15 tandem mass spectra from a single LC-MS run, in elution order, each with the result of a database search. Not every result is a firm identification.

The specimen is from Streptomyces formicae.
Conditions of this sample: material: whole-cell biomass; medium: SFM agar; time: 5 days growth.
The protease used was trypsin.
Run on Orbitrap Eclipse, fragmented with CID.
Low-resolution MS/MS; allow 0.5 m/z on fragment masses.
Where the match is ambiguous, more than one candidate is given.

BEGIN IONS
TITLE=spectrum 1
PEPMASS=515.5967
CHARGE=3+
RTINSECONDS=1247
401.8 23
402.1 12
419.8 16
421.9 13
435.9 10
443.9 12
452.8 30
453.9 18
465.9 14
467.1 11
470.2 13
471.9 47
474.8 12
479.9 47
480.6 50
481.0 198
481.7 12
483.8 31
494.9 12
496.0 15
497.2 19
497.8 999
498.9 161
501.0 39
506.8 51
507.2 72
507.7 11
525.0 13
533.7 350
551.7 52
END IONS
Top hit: none found

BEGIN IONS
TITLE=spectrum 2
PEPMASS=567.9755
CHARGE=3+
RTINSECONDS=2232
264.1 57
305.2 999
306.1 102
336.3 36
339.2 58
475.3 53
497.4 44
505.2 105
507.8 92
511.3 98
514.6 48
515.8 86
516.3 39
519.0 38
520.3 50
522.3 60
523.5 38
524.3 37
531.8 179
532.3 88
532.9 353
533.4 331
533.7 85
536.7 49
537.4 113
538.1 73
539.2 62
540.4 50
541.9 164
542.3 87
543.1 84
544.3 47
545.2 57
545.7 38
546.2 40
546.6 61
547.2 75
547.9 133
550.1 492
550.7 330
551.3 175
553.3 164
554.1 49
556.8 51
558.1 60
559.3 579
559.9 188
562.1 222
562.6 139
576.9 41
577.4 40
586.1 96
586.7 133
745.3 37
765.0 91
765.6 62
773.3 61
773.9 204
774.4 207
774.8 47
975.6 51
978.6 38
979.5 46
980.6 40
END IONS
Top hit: unassigned

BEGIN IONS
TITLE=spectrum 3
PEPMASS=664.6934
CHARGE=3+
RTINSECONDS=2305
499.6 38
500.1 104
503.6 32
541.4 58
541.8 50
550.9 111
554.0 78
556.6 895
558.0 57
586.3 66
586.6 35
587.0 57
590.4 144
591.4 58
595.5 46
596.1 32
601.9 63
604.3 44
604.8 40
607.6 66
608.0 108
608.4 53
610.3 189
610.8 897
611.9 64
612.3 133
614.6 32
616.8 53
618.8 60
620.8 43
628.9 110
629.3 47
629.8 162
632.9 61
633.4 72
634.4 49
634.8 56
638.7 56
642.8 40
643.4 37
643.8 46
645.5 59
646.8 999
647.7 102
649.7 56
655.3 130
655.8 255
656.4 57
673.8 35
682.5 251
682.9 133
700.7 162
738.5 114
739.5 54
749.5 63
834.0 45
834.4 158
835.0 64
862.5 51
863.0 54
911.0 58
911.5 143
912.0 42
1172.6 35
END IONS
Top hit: no reliable match

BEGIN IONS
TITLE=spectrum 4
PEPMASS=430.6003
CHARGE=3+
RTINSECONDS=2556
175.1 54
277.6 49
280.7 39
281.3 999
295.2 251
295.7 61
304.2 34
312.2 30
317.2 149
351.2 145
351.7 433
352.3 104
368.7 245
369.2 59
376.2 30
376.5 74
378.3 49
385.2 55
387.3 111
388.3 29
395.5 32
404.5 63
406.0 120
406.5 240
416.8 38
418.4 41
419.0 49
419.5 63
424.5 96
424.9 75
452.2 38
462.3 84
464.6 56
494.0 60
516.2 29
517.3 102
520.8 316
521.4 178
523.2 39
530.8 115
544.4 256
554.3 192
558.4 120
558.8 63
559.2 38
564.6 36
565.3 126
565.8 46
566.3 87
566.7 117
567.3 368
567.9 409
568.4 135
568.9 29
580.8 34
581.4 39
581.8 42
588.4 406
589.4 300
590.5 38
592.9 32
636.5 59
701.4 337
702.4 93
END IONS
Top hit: (tmtpro)-LLGLQGTAGR, probability 35%
Peak identities: 175.1 (y1+), 295.2 (y6++), 351.7 (y7++), 387.3 (y4-NH3+), 388.3 (y4-NH3+ isotope), 406.5 (b5-H2O++), 418.4 (b1+), 520.8 (b8-H2O++), 558.4 (b9++), 588.4 (b3+), 701.4 (b4+)

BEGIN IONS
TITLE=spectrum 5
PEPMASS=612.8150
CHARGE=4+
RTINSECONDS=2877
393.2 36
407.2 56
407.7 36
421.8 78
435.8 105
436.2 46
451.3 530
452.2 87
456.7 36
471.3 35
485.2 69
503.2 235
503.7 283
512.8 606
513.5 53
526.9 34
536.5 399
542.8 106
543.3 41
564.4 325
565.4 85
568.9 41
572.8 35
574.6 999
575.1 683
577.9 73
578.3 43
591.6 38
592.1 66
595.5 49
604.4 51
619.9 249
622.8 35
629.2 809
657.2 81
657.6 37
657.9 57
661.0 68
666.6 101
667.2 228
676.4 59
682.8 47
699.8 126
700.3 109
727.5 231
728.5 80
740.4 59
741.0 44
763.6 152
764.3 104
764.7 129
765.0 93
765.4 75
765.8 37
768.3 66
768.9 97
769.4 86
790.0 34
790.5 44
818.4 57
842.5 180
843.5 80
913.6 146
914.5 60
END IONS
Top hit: unknown

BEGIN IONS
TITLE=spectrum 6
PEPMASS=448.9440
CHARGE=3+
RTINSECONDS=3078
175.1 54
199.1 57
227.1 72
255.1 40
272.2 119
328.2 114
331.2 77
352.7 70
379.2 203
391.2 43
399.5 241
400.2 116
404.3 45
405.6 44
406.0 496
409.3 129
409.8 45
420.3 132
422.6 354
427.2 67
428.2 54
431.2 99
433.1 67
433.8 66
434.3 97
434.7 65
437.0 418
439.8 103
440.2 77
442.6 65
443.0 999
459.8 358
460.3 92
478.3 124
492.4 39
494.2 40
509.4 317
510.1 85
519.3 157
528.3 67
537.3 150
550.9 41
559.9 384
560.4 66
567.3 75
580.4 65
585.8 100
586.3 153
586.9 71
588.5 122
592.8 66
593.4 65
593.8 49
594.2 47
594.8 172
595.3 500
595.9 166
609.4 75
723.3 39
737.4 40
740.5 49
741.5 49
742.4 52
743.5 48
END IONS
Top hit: not identified

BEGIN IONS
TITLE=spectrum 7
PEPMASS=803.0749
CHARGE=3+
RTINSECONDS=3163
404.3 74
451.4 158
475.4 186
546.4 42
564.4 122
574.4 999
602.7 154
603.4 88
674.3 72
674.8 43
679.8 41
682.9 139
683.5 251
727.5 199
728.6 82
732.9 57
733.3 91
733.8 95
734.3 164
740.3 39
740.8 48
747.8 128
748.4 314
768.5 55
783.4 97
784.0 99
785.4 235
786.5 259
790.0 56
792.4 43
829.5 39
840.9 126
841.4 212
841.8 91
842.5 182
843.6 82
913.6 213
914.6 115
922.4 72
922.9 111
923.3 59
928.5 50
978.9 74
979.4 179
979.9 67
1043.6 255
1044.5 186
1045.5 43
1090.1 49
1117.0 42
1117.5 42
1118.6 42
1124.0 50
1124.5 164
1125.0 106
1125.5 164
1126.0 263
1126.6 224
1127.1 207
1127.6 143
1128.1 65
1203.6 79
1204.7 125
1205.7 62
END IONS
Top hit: unknown

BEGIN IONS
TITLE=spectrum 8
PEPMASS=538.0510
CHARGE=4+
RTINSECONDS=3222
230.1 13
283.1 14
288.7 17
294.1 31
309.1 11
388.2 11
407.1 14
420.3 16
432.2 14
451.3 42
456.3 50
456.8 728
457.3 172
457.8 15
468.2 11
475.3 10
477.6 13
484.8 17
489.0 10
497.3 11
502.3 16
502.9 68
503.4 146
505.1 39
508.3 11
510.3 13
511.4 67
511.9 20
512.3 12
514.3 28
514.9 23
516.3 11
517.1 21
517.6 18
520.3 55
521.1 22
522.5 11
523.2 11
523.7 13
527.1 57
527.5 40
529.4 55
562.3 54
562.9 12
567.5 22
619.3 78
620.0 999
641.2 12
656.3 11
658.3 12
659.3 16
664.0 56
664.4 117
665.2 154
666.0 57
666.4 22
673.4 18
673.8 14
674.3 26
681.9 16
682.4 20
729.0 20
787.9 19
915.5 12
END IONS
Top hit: no peptide assigned

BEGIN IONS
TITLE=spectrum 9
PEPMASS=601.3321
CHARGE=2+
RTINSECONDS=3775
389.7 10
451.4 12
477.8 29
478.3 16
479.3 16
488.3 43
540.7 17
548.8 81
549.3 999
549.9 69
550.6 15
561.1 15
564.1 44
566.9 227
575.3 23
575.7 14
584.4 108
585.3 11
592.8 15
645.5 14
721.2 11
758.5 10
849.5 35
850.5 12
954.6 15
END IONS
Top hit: unassigned

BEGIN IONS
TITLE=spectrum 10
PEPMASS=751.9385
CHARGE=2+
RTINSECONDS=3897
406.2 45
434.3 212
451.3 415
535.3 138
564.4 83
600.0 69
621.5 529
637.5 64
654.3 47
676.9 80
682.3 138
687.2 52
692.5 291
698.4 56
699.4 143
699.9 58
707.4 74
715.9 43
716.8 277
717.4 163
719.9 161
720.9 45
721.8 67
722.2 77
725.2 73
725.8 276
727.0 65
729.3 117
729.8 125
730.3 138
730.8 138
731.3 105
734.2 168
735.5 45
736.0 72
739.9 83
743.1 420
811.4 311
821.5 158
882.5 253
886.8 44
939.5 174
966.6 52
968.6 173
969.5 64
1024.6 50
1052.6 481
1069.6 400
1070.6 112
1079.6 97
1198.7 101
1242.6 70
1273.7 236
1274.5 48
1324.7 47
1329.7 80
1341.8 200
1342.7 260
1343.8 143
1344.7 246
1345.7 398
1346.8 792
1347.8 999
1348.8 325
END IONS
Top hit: (tmtpro)-EDYVAAVK(tmtpro), probability 30%
Peak identities: 406.2 (a1+), 434.3 (b1+), 451.3 (y1+), 535.3 (y7++), 621.5 (y3+), 692.5 (y4+), 743.1 (parent-H2O++), 811.4 (b4+), 882.5 (b5+), 1024.6 (a7+), 1052.6 (b7+), 1069.6 (y7+), 1070.6 (y7+ isotope)

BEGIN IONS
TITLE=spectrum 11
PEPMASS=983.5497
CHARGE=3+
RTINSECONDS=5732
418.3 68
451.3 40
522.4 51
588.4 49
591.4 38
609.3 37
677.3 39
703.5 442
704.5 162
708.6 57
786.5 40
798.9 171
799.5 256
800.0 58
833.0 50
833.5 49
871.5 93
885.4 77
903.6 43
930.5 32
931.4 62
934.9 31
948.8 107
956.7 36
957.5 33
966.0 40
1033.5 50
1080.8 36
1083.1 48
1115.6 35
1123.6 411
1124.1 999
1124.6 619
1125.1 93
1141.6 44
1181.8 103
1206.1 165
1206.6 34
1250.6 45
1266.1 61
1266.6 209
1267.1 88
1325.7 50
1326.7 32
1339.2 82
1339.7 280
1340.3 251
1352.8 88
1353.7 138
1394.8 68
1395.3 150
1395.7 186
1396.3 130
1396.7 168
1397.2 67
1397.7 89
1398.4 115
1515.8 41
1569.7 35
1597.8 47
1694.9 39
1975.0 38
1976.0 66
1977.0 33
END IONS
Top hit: (tmtpro)-IGLDPALPVGDAIPAWRPAAVYEPR, probability 90%
Matched intensity: 40%
Protein's organism: Streptomyces formicae
Peak identities: 418.3 (b1+), 588.4 (b3+), 703.5 (b4+), 704.5 (b4+ isotope), 798.9 (y14++), 871.5 (b6+), 934.9 (y17++), 956.7 (a7+), 1124.1 (y21++), 1266.6 (y24++), 1339.7 (b23++), 1352.8 (b11+), 1394.8 (y12-H2O+), 1395.7 (y12-NH3+), 1694.9 (y15-NH3+)

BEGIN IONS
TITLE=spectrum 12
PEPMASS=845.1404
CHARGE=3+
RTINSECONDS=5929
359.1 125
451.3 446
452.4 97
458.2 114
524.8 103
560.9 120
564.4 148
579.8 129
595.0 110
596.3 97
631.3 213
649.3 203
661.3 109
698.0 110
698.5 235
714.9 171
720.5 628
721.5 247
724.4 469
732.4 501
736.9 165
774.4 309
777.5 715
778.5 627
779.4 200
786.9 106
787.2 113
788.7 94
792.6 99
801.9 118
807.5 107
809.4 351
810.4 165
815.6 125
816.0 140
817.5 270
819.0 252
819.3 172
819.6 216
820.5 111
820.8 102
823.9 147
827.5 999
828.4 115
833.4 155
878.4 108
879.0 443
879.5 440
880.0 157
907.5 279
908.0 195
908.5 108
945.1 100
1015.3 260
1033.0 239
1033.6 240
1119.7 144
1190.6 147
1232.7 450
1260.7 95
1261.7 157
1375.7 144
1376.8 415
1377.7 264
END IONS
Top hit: not identified

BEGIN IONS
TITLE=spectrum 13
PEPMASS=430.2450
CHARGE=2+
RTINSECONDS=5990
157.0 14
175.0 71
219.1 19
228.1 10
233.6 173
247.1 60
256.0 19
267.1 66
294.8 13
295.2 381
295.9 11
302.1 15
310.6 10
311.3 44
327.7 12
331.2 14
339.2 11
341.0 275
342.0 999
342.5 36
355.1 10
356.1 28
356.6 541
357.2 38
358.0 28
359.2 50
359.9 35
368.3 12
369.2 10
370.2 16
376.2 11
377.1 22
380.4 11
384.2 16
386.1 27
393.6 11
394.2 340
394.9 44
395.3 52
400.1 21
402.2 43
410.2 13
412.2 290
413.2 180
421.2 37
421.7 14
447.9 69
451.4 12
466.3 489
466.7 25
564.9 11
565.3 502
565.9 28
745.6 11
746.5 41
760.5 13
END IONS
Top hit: no reliable match

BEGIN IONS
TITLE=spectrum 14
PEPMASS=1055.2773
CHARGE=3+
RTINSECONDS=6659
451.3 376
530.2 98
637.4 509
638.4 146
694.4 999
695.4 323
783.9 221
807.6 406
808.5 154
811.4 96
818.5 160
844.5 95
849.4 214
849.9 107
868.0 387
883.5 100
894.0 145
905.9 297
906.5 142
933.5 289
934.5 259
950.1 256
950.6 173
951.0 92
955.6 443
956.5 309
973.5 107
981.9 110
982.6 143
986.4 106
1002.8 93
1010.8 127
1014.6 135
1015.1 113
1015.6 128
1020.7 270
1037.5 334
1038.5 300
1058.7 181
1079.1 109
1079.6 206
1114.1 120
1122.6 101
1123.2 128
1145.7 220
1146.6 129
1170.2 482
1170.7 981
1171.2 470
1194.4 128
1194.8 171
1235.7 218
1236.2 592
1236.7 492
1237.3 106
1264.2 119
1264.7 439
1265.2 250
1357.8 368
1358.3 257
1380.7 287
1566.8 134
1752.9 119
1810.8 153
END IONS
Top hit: (tmtpro)-IAGQGLTLSPTTEVLLEESILGWK(tmtpro), probability 90%
Matched intensity: 34%
Protein's organism: Streptomyces formicae
Peak identities: 451.3 (y1+), 637.4 (y2+), 638.4 (y2+ isotope), 694.4 (y3+), 695.4 (y3+ isotope), 807.6 (y4+), 808.5 (y4+ isotope), 844.5 (b6+), 950.1 (b16++), 1014.6 (b17++), 1058.7 (b8+), 1079.6 (b18++), 1122.6 (b19++), 1145.7 (b9+), 1146.6 (b9+ isotope), 1170.2 (b20-H2O++), 1235.7 (b21++), 1264.7 (b22++)

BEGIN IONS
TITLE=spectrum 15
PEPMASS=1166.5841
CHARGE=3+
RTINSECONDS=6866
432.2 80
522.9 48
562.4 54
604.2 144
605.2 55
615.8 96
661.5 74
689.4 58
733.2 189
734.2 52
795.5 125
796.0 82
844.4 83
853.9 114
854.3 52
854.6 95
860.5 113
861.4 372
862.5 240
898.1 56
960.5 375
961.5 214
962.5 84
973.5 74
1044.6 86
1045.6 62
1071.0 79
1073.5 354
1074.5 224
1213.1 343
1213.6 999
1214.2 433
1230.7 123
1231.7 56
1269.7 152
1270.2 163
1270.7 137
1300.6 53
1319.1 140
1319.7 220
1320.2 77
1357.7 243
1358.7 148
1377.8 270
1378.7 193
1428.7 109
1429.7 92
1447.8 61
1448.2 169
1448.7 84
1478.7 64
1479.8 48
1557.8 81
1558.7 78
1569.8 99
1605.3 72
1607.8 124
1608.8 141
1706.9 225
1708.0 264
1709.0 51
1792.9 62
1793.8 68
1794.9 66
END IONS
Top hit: none found